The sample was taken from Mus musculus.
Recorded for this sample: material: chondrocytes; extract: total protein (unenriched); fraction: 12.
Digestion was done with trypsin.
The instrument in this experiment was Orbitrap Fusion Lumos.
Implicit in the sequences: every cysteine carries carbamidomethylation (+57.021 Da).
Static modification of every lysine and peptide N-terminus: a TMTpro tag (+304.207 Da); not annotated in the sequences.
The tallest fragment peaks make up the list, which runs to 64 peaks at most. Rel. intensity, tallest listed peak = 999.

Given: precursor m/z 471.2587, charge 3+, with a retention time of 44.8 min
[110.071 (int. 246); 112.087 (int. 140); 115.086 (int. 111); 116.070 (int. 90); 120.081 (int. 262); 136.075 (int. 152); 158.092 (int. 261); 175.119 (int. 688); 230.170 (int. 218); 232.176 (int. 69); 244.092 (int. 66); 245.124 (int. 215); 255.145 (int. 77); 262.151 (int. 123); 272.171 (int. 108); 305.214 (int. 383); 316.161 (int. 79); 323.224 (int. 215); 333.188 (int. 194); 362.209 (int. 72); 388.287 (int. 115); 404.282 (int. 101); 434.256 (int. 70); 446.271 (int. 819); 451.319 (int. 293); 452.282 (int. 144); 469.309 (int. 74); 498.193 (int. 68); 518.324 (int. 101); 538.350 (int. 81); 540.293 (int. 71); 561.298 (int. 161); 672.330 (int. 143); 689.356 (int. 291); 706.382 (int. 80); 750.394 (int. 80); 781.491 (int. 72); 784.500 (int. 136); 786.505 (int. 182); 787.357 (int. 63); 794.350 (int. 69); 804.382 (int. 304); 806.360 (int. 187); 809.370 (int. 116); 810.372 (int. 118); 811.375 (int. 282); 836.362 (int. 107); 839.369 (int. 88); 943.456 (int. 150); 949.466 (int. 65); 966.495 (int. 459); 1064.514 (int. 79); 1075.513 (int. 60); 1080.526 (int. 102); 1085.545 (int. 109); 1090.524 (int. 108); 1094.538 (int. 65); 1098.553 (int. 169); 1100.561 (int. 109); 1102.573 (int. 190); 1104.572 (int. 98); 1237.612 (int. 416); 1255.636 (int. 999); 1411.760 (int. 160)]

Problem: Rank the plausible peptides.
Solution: FRDQDLASR, 0.99

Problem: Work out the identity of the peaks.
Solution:
112.087  imm(R-NH3)
120.081  imm(F)
158.092  y1-NH3+
175.119  y1+
244.092  internal DQ
245.124  y2-NH3+
262.151  y2+
305.214  whole tag
316.161  y3-NH3+
333.188  y3+
362.209  b3++
446.271  y4+
452.282  b1+
540.293  b6++
561.298  y5+
672.330  y6-NH3+
689.356  y6+
706.382  b3-NH3+
787.357  y7-NH3+
804.382  y7+
943.456  y8-NH3+
949.466  b5-NH3+
966.495  b5+
1411.760  precursor+

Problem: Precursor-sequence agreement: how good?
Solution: By calculation the m/z is 471.2586, which means an error of +0.2 ppm.

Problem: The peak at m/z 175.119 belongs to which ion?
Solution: m/z 175.119 represents y1+, namely the last residue (R), charge 1+.